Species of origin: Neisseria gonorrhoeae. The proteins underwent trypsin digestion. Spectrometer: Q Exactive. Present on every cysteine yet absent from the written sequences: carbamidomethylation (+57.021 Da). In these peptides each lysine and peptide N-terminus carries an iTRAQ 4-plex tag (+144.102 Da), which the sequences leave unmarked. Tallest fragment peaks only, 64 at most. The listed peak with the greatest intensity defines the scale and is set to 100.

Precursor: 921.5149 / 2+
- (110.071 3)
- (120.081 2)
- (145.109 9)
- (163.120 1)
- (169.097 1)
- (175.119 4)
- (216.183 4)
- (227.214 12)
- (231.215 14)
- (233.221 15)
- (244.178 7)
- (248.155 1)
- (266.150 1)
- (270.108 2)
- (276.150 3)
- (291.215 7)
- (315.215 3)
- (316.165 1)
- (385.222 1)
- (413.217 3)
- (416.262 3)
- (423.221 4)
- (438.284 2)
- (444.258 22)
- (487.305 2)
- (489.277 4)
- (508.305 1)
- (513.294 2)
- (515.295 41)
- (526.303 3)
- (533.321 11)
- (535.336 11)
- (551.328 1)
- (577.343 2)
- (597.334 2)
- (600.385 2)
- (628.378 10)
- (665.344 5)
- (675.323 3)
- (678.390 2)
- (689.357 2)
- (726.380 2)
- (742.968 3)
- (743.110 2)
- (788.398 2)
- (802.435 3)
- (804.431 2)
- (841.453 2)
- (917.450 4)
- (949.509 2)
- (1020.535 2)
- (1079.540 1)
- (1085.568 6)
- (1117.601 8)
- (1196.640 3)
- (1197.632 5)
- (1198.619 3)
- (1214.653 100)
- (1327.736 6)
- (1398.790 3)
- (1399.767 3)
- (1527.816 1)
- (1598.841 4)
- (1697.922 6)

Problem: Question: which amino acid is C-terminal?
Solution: Arginine, R.

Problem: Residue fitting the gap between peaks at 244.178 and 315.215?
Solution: Peak-to-peak difference 71.037; matches alanine (A), residue mass 71.037.

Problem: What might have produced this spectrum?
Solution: VAEALPPAFLAENTVR
Est. probability: 0.99

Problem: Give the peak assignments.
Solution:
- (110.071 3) none
- (120.081 2) immonium F
- (145.109 9) cleaved tag
- (163.120 1) none
- (169.097 1) internal-PA
- (175.119 4) y1
- (216.183 4) a1
- (227.214 12) none
- (231.215 14) none
- (233.221 15) none
- (244.178 7) b1
- (248.155 1) none
- (266.150 1) internal-PPA
- (270.108 2) none
- (276.150 3) none
- (291.215 7) none
- (315.215 3) b2
- (316.165 1) internal-PAF
- (385.222 1) none
- (413.217 3) internal-PPAF
- (416.262 3) a3
- (423.221 4) none
- (438.284 2) none
- (444.258 22) b3
- (487.305 2) none
- (489.277 4) y4
- (508.305 1) none
- (513.294 2) none
- (515.295 41) b4
- (526.303 3) internal-PPAFL
- (533.321 11) none
- (535.336 11) none
- (551.328 1) none
- (577.343 2) none
- (597.334 2) none
- (600.385 2) a5
- (628.378 10) b5
- (665.344 5) none
- (675.323 3) none
- (678.390 2) none
- (689.357 2) y6
- (726.380 2) none
- (742.968 3) none
- (743.110 2) none
- (788.398 2) none
- (802.435 3) y7
- (804.431 2) none
- (841.453 2) none
- (917.450 4) none
- (949.509 2) y8
- (1020.535 2) none
- (1079.540 1) none
- (1085.568 6) none
- (1117.601 8) y10
- (1196.640 3) y11-H2O
- (1197.632 5) y11-NH3
- (1198.619 3) none
- (1214.653 100) y11
- (1327.736 6) y12
- (1398.790 3) none
- (1399.767 3) none
- (1527.816 1) y14
- (1598.841 4) y15
- (1697.922 6) none

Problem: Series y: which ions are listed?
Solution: y1, y4, y6, y7, y8, y10, y11, y12, y14 and y15.